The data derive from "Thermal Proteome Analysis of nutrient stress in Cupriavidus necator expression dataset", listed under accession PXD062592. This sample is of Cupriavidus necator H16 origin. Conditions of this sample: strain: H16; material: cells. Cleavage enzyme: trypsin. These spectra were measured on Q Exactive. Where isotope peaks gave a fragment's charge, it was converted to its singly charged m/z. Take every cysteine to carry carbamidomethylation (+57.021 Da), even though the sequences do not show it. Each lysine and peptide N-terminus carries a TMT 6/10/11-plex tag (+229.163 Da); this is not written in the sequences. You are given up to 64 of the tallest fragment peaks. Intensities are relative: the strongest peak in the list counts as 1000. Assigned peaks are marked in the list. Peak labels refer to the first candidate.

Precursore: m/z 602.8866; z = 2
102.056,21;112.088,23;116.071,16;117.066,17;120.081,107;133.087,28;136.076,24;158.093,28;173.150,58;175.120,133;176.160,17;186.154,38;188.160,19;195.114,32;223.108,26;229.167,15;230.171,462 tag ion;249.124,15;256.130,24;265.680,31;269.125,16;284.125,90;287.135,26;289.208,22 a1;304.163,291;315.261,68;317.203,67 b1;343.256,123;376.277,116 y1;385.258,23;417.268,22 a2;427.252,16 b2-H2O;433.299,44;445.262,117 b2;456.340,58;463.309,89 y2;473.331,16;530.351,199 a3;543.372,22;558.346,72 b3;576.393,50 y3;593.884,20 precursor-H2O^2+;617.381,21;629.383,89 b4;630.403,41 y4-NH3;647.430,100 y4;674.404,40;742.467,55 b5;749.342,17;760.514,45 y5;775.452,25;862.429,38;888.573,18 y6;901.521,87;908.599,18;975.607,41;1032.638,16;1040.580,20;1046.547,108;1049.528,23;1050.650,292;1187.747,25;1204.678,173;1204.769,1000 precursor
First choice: SQIAISK
Conf.: firm, 99%
Molecular formula: C48[13C]8H99N11[15N]2O15; Cleavages seen: 6 of 6; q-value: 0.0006; Protein: Serine protein kinase (prkA, Q0K3C7); Position in protein: 201-207; Protein's organism: Cupriavidus necator; Measured neutral mass: 1203.759 Da; Termini: one end was not made by the enzyme; Order taken from the database: none